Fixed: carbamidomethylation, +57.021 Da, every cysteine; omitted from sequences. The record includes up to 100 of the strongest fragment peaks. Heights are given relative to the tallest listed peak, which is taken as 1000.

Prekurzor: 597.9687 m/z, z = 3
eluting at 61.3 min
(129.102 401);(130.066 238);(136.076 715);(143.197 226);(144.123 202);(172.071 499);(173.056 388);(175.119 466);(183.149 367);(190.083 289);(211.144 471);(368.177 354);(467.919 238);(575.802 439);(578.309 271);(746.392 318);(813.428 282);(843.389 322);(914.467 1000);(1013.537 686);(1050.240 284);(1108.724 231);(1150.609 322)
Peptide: DGQPIMHVTSQFLYR
Confidence: 0.99
Also possible: none
Mods: none
Chemical formula: C80H122N22O23S
Theoretical neutral mass: 1790.8774 Da
Share of listed intensity explained: 67%
From protein: Fatty acid synthase subunit beta (ASPBRDRAFT_194025, A0A1L9UV02)
Position in protein: 1422-1436
Protein's organism: Aspergillus brasiliensis
Neutral mass: 1790.884 Da
Order not fixed by the main ion series: D1-G2, P4-M6, S10-Y14
Interpreted peaks:
y1: 175.119
y6: 813.428
y7: 914.467
y8: 1013.537
y9: 1150.609
y9^2: 575.802
y12^2: 746.392
b2: 173.056
int PI-28: 183.149
int PI: 211.144
int MHV: 368.177
int PIMHV: 578.309
Y immonium: 136.076

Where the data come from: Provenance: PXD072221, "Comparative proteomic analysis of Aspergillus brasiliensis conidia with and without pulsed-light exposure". The sample analysed here came from Aspergillus brasiliensis CBS 101740. The proteins were cleaved with trypsin. Instrument of acquisition: Q Exactive HF.